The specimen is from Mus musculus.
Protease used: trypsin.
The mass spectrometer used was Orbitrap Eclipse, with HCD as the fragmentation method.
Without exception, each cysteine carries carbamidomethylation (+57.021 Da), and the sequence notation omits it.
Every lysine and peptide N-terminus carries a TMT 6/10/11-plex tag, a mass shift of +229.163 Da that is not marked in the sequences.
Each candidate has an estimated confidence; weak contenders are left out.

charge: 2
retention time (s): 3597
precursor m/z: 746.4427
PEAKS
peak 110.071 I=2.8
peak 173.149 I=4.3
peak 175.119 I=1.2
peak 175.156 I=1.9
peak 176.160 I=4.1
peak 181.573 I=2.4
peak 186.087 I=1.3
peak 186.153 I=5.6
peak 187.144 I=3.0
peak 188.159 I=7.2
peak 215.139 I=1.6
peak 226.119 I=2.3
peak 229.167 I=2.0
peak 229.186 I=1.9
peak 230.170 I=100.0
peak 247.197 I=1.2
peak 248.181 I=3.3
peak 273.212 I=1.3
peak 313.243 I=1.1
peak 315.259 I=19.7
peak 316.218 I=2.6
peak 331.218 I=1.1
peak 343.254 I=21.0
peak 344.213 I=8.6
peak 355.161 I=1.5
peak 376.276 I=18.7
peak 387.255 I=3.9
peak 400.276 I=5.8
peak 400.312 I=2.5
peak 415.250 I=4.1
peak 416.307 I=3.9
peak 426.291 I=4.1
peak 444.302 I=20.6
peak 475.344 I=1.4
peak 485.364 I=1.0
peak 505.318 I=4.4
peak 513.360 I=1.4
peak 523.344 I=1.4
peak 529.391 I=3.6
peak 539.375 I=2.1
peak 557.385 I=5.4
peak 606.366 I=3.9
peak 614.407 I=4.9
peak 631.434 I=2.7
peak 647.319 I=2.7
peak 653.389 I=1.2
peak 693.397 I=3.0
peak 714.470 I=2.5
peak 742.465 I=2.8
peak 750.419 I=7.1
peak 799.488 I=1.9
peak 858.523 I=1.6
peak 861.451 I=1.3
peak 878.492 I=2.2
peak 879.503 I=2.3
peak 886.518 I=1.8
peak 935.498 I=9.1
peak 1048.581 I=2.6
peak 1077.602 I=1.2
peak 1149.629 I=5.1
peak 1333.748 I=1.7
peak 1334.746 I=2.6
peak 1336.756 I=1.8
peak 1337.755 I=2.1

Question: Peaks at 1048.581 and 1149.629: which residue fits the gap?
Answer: For a gap of 101.048, the match is threonine (T), with residue mass 101.048.

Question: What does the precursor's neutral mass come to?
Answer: A neutral mass of 1490.871 Da follows from (m/z − 1.00728) × 2.

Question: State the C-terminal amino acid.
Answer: K = lysine.

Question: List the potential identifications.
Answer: ITIGQGSTEK (99%)

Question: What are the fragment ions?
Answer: {"230.17": "whole tag", "343.25": "b1", "444.30": "b2", "315.26": "a1", "376.28": "y1", "935.50": "y7", "750.42": "y5", "557.39": "b3", "1149.63": "y9", "614.41": "b4", "505.32": "y2", "426.29": "b2-H2O", "416.31": "a2", "606.37": "y3", "529.39": "a3", "187.14": "internal TI-CO", "693.40": "y4", "742.47": "b5", "1048.58": "y8", "714.47": "a5", "539.38": "b3-H2O", "799.49": "b6", "886.52": "b7", "858.52": "a7", "215.14": "internal TI", "861.45": "y6-NH3", "186.09": "internal GQ"}